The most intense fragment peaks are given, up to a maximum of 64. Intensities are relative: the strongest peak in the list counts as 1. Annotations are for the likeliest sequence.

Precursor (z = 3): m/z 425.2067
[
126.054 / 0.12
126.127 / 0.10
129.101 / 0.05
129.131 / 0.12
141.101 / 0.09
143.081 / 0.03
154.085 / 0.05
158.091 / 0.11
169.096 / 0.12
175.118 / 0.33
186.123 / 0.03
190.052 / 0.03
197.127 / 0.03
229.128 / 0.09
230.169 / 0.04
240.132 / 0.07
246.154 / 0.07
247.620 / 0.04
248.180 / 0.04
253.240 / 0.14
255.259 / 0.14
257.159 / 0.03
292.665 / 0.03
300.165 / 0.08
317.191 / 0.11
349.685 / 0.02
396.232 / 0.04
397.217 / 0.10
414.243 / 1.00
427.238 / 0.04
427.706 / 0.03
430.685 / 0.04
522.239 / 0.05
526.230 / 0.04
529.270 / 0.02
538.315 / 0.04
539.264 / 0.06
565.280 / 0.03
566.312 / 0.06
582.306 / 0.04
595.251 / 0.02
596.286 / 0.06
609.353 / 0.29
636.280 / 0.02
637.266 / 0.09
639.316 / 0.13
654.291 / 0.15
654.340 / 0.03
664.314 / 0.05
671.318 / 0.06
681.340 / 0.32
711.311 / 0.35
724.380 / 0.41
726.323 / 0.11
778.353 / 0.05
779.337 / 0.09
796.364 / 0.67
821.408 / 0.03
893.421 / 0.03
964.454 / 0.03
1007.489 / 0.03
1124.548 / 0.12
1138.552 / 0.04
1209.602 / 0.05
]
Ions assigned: 175.118 y_1 +R; 246.154 y_2 +A; 317.191 y_3 +A; 414.243 y_4 +P; 529.270 y_5 +D; 190.052 b_1 +[+42.0106]-M[+15.9949]; 430.685 b_6^2; 158.091 y_1-NH3; 229.128 y_2-NH3; 300.165 y_3-NH3; 396.232 y_4-H2O; 397.217 y_4-NH3; 566.312 b_4-CH4SO; 681.340 b_5-CH4SO; 796.364 b_6-CH4SO; 893.421 b_7-CH4SO; 964.454 b_8-CH4SO; 240.132 internal-PAA
Peptide call: [+42.0106]-M[+15.9949]QRRDDPAAR [firm]
Calculated monoisotopic mass: 1272.5993 Da | Matched intensity: 46% | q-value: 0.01 | Residues whose order the peaks leave open: Q2-D5

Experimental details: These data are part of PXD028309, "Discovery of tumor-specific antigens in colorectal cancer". Species: Homo sapiens. The study searches for MHC class I-presented tumor-specific antigens in colorectal cancer using a proteogenomic approach with personalized RNA-seq databases. Immunopeptidomes were profiled from colorectal cancer cell lines (four TMT-multiplexed technical replicates per line) and from patient tumors with matched normal adjacent tissue multiplexed in one run per patient. Experimental condition: material: cells; strain: COLO 205; clinical group: colon adenocarcinoma; extract: MHC class I immunoprecipitation (W6/32); tmt channels: four technical replicates of one cell line (126-129). Protease for the digest: trypsin. Spectrometer: Orbitrap Exploris 480.